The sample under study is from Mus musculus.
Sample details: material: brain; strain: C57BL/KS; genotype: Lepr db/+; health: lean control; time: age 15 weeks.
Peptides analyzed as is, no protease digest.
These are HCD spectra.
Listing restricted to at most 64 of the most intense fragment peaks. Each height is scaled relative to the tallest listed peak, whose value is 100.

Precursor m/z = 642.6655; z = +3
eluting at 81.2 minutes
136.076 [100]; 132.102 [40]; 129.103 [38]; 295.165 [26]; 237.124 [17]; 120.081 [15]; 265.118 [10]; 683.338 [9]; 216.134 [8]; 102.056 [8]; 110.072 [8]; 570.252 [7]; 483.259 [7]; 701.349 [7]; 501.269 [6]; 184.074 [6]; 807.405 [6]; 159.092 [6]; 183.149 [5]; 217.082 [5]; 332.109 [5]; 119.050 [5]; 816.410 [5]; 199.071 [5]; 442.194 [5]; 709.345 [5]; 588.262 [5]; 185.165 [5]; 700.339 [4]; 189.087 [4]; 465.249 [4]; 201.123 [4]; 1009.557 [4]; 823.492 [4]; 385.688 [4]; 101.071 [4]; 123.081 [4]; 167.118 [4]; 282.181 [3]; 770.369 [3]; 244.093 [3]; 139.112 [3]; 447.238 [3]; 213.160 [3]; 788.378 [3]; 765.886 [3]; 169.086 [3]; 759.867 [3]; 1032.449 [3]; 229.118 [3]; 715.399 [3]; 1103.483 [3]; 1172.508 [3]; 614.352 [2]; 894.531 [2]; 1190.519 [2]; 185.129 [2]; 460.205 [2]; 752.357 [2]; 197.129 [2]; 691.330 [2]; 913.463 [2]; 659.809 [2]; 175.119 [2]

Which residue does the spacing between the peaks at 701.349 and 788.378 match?
The observed gap, 87.029, agrees with the residue mass of serine (S), 87.032.

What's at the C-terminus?
Leucine or isoleucine, L/I.

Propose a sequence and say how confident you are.
#1 ESKDQLSEDASKVITYL	99%

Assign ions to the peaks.
101.071 imm Q | 102.056 a1 | 132.102 y1 | 136.076 imm Y | 185.165 internal VI-CO | 189.087 a2 | 199.071 b2-H2O | 201.123 internal LS | 213.160 internal VI | 216.134 internal SK | 217.082 b2 | 237.124 internal TY-CO | 244.093 internal DQ | 265.118 internal TY | 295.165 y2 | 332.109 internal SED | 385.688 b7-H2O(2+) | 442.194 b4-H2O | 460.205 b4 | 570.252 b5-H2O | 588.262 b5 | 659.809 b12(2+) | 683.338 b6-H2O | 700.339 b13-H2O(2+) | 701.349 b6 | 709.345 b13(2+) | 765.886 b14(2+) | 770.369 b7-H2O | 788.378 b7 | 807.405 b15-H2O(2+) | 816.410 b15(2+) | 823.492 y7 | 894.531 y8 | 1009.557 y9 | 1032.449 b9 | 1103.483 b10 | 1172.508 b11-H2O | 1190.519 b11

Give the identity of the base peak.
m/z 136.076 represents imm Y, namely the immonium ion of tyrosine.